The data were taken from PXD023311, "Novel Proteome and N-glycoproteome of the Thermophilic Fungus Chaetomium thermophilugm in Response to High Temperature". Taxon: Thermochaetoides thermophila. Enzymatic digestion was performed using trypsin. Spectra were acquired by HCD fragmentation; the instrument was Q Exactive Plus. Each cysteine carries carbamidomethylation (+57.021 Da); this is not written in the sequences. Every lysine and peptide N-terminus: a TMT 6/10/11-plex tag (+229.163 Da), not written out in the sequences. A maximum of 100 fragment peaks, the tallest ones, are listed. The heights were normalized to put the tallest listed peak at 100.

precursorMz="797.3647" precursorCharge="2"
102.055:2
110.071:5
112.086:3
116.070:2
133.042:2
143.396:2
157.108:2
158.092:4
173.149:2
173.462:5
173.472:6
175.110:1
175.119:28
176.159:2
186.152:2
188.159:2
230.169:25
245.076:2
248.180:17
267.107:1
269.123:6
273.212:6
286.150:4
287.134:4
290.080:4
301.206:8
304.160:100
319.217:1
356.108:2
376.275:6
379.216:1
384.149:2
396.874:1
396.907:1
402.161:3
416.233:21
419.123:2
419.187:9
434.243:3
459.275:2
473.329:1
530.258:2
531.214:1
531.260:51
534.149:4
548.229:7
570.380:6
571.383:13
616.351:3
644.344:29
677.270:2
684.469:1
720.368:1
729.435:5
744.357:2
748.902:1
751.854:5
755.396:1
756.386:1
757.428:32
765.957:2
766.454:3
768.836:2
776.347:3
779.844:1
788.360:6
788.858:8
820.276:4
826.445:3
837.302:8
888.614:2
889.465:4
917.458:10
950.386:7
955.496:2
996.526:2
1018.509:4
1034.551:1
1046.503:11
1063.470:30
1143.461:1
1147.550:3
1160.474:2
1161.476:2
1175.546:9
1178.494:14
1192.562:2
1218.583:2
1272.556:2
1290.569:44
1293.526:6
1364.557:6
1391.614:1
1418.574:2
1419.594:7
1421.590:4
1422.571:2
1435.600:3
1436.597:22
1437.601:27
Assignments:
* 175.119 = y(1) +R
* 304.160 = y(2) +E
* 419.187 = y(3) +D
* 548.229 = y(4) +E
* 677.270 = y(5) +E
* 837.302 = y(6) +C
* 950.386 = y(7) +I
* 1063.470 = y(8) +L
* 1178.494 = y(9) +D
* 1293.526 = y(10) +D
* 301.206 = b(1) +A
* 416.233 = b(2) +D
* 531.260 = b(3) +D
* 644.344 = b(4) +L
* 757.428 = b(5) +I
* 917.458 = b(6) +C
* 1046.503 = b(7) +E
* 1175.546 = b(8) +E
* 1290.569 = b(9) +D
* 157.108 = y(1)-H2O
* 158.092 = y(1)-NH3
* 286.150 = y(2)-H2O
* 287.134 = y(2)-NH3
* 402.161 = y(3)-NH3
* 820.276 = y(6)-NH3
* 1161.476 = y(9)-NH3
* 1272.556 = b(9)-H2O
* 273.212 = a(1)
* 616.351 = a(4)
* 729.435 = a(5)
* 889.465 = a(6)
* 1018.509 = a(7)
* 1147.550 = a(8)
* 788.360 = p-H2O++
* 788.858 = p-NH3++
* 245.076 = int(ED)
* 290.080 = int(CE)
* 419.123 = int(CEE)
* 534.149 = int(CEED)
* 102.055 = imm E
* 112.086 = imm R-NH3
* 133.042 = imm C(cam)
* 230.169 = whole tag
What it could be: {"ADDLICEEDER": 0.99}
Modified residues: only the fixed ones | Cleavages seen: 10 of 10 | From protein: Cytochrome b-c1 complex subunit 7 (CTHT_0063540, G0SEF3) | Location: 42-52 | Species: Chaetomium thermophilum | Measured neutral mass: 1592.715 Da | Order not shown by the fragments: none